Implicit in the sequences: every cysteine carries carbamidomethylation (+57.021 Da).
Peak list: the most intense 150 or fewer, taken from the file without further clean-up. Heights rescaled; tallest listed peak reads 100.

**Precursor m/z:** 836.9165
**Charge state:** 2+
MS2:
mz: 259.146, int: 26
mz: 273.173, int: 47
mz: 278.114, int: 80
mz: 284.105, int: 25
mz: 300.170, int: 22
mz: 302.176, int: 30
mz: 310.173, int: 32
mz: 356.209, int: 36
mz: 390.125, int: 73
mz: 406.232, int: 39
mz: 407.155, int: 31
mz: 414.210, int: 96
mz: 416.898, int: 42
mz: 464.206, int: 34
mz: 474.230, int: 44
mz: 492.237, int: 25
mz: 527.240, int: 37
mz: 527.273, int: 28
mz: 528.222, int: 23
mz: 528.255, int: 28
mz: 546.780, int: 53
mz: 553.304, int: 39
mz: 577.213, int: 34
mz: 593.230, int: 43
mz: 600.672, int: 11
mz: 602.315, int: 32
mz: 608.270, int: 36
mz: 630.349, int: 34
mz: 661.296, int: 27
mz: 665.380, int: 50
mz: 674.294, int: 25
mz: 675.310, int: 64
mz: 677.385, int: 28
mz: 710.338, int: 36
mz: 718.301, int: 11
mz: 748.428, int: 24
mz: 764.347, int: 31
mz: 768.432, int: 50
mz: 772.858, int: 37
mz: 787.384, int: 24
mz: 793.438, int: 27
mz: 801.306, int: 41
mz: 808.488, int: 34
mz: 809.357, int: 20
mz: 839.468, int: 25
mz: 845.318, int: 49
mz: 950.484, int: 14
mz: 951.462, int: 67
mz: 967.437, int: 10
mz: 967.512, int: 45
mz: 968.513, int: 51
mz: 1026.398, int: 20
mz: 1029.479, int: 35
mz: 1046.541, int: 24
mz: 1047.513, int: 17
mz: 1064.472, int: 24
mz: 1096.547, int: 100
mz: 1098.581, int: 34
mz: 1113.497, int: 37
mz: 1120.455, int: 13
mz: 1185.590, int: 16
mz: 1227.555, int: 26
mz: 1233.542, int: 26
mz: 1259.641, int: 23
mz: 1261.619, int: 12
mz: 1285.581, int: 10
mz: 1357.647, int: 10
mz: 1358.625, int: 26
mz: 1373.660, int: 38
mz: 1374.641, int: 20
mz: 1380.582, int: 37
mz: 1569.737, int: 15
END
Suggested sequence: IWNYESNTLELYK
Confidence in the match: very strong, 99%
Mods: none
Precursor mass error: +2.4 ppm
Explained intensity: 25%
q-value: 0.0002
Source protein: Cilia- and flagella-associated protein 57 (Cfap57, Q9D180)
Protein's organism: Mus musculus
Observed mass: 1671.818 Da
Order taken from the database: I1-W2, S6-T8, L9-L11, Y12-K13
Explained peaks: [(310.173, "y(2) +YK"), (665.380, "y(5) +LEL"), (967.512, "y(8) +SNT"), (1096.547, "y(9) +E"), (1373.660, "y(11) +NY"), (300.170, "b(2) +IW"), (414.210, "b(3) +N"), (406.232, "y(3)-NH3"), (748.428, "y(6)-H2O"), (950.484, "y(8)-NH3"), (1233.542, "b(10)-NH3"), (407.155, "internal-NYE"), (593.230, "internal-WNYE"), (968.513, "y(8) isotope")]

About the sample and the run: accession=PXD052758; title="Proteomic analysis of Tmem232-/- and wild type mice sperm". The sample originates from Mus musculus. Sample details: material: sperm from caudal epididymis; time: 8 weeks old; multiplexed genotypes: Tmem232 knockout and wild type. The protein sample was treated with trypsin for digestion. Mass spectrometer used: timsTOF Pro. Peaks come from MaxQuant's processed lists, in which most multiply charged fragments are given as 1+.